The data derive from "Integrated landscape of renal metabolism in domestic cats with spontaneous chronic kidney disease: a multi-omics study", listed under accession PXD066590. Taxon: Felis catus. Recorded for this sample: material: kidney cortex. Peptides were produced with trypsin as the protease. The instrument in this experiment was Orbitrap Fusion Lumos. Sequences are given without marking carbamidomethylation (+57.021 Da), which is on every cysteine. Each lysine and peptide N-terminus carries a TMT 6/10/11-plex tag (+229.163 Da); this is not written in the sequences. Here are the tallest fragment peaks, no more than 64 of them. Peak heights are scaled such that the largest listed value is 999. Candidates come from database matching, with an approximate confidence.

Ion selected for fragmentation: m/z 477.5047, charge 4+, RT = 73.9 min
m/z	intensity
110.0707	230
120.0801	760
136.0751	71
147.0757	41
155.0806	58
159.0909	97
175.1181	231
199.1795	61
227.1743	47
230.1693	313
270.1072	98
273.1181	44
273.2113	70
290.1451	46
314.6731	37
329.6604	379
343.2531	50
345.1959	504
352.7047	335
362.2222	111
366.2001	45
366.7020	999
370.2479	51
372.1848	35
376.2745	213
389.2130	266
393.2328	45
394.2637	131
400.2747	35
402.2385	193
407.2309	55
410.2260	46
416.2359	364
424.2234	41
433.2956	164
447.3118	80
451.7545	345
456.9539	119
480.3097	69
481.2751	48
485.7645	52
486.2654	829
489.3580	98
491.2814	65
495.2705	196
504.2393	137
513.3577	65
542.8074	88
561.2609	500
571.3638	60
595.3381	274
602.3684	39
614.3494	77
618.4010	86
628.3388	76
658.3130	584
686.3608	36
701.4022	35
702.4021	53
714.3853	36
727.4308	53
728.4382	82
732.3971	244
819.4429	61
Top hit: HLDHVASLFPGDVDR (0.99)
Modifications: only the fixed ones | Chemical formula: C82[13C]4H132N23[15N]O25 | Precursor mass error: -0.2 ppm | Bond coverage: 12 of 14 | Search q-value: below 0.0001 | From protein: Alpha-1,4 glucan phosphorylase (PYGL, A0ABI7VWS2) | Location: 441-455 | Organism: Felis catus | Order not fixed by the main ion series: H1-L2, L8-F9
Explained peaks: immonium H at 110.0707, immonium F at 120.0801, int. PG at 155.0806, y1+ at 175.1181, intact tag at 230.1693, int. PGD at 270.1072, y2-NH3+ at 273.1181, y2+ at 290.1451, y6++ at 329.6604, b4++ at 366.7020, y3-NH3+ at 372.1848, y3+ at 389.2130, b5-H2O++ at 407.2309, b5++ at 416.2359, b6++ at 451.7545, b2+ at 480.3097, b7-H2O++ at 486.2654, b7++ at 495.2705, y4+ at 504.2393, b8-H2O++ at 542.8074, y5+ at 561.2609, b3+ at 595.3381, y6+ at 658.3130, b4-H2O+ at 714.3853, b4+ at 732.3971